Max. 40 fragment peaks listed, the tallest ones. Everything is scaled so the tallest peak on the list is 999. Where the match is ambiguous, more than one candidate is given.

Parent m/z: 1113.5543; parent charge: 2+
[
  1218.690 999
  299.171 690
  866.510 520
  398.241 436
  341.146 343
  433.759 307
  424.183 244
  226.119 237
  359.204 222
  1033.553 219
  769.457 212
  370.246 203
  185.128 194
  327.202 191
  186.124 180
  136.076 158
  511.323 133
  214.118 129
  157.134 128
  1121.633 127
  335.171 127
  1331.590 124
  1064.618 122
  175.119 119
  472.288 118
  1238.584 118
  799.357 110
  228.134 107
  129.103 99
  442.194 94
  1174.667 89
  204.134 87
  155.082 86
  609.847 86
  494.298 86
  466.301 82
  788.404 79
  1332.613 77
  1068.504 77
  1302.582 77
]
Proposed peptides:
1. AINVLLEGNPDTHSWEM(ox)VGK - 0.90
Molecular formula: C97H152N26O32S | Theoretical neutral mass: 2225.0787 Da | Share of listed intensity explained: 33% | Bonds covered: 6 of 19 | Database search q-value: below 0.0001 | Observed mass: 2225.094 Da | Order not shown by the fragments: A1-I2, L6-N9, P10-V18, G19-K20
Ion assignments: 129.103 = y1-H2O, 157.134 = a2, 185.128 = b2, 186.124 = y2-H2O, 204.134 = y2, 299.171 = b3, 327.202 = internal INV, 370.246 = a4, 398.241 = b4, 494.298 = b5-NH3, 511.323 = b5, 1238.584 = y11-CH4SO, 1302.582 = y11

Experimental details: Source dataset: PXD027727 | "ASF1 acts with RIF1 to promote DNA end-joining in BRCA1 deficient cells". Sampled organism(s): Homo sapiens. Sample details: strain: HEK293T; material: cells; genotype: overexpression of SFB-tagged ASF1A; treatment: bait: SFB-ASF1A; extract: tandem affinity purification. Cleavage enzyme: trypsin. Fragment spectra were generated by HCD and measured on Q Exactive HF.